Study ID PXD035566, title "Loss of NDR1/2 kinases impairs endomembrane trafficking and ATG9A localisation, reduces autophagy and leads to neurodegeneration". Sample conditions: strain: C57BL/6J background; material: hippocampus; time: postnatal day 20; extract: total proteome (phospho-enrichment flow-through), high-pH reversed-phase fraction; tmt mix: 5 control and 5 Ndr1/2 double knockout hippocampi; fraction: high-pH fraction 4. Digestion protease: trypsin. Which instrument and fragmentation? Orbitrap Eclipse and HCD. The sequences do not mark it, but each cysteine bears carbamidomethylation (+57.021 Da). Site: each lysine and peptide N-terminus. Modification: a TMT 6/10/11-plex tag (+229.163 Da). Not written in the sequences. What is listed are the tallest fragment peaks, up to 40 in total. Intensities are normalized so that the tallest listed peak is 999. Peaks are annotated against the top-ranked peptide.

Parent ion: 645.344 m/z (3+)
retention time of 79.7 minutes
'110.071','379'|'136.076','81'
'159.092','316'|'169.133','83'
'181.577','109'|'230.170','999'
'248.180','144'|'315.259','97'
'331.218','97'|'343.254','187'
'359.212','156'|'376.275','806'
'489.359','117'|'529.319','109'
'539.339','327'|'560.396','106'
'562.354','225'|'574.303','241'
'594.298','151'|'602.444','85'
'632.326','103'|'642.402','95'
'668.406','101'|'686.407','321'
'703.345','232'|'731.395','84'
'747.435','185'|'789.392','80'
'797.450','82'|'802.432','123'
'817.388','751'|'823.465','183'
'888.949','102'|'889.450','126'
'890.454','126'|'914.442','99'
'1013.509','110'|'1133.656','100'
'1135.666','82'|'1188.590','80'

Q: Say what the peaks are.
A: 230.170 intact tag, 376.275 y1, 159.092 imm. W, 703.345 y9²⁺, 562.354 y2, 343.254 b1, 747.435 y4, 594.298 b7²⁺, 668.406 b3-NH3, 315.259 a1, 797.450 b4-NH3

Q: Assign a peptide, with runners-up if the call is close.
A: LWREEEDGQWK
Confidence: 99%

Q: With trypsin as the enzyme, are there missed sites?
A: Total missed: 1 (after R3).

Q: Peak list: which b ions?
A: b1 and b7.

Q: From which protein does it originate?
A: Protein SEC13 homolog (Sec13, Q9D1M0), residues 193 to 203.